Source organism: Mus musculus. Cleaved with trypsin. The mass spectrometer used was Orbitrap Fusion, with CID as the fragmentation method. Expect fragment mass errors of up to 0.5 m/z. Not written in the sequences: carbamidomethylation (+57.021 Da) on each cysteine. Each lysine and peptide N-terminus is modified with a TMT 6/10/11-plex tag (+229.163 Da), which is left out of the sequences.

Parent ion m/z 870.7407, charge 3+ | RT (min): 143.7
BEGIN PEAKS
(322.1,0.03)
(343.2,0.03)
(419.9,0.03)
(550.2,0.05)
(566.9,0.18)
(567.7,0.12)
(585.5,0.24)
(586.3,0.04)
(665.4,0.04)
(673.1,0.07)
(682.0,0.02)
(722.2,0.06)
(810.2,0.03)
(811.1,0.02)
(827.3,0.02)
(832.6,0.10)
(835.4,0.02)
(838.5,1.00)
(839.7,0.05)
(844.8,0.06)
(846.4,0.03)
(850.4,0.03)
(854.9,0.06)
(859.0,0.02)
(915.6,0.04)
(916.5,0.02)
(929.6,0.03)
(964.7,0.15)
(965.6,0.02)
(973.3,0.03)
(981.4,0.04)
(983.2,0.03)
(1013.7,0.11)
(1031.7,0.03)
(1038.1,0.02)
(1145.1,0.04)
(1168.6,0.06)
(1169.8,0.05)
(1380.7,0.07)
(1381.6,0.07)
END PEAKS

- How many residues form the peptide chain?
  Length: 19 residues.

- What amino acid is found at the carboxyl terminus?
  R, arginine.

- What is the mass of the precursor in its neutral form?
  First m/z − 1.00728, then × 3: 2609.200 Da.

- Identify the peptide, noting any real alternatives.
  ILEPRPQS[Phospho]PDLCDDDVEFR - 99%

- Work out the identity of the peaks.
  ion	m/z
y2	322.1
b1	343.2
b5++	419.9
y4	550.2
b8-H3PO4++	566.9
b3	585.5
b3 M+1	586.3
y5	665.4
b10-H3PO4++	673.1
b10++	722.2
b14-H2O++ or y16-H3PO4++	964.7
y16++	1013.7
b16-H3PO4++	1031.7
b17++	1145.1
y9	1168.6
y11	1380.7
y11 M+1	1381.6

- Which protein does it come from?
  Septin-4 (Septin4, P28661), residues 61 to 79.

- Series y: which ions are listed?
  y2, y4, y5, y9, y11 and y16.

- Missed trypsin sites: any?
  The peptide contains none.

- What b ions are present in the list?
  b1, b3, b5, b10 and b17.